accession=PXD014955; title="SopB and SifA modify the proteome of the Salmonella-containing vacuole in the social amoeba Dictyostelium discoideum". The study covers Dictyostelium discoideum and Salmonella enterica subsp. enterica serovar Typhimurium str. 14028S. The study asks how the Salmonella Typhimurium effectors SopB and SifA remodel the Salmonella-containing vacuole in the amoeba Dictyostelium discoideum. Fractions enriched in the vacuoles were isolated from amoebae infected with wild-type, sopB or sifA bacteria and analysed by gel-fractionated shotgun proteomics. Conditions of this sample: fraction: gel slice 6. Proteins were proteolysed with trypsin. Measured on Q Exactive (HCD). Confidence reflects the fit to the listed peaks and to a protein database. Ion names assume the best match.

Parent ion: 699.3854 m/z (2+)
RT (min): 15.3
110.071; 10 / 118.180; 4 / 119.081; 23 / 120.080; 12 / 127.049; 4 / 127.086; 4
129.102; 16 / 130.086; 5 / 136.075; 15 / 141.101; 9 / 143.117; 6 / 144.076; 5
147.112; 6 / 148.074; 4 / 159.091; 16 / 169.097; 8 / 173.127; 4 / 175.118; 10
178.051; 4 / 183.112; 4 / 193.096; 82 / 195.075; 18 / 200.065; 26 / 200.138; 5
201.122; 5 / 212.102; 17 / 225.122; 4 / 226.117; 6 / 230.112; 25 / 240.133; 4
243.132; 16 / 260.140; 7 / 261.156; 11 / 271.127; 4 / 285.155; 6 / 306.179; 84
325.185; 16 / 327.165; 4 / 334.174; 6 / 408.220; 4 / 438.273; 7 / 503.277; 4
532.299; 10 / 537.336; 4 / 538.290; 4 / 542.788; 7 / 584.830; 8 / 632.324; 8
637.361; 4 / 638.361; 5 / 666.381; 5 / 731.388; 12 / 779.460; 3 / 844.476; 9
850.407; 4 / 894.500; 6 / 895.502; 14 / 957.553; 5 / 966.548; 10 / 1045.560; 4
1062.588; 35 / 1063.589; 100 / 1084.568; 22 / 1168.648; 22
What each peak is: 230.112: b2, 1168.648: y10, 212.102: b2-H2O, 129.102: y1-H2O, 731.388: y6, 261.156: y2, 844.476: y7, 584.830: y10++, 632.324: y5, 147.112: y1, 130.086: y1-NH3, 957.553: y8, 503.277: y4, 327.165: b3
Candidate peptides:
  TQPNLLVEIENK 99%
Elemental formula: C61H104N16O21 | Precursor error: +0.0 ppm | Protein match: Mitochondrial DNA repair protein recA homolog (recA, Q75JL2) | Residues: 393-404 | Protein's organism: Dictyostelium discoideum | Precursor neutral mass: 1396.756 Da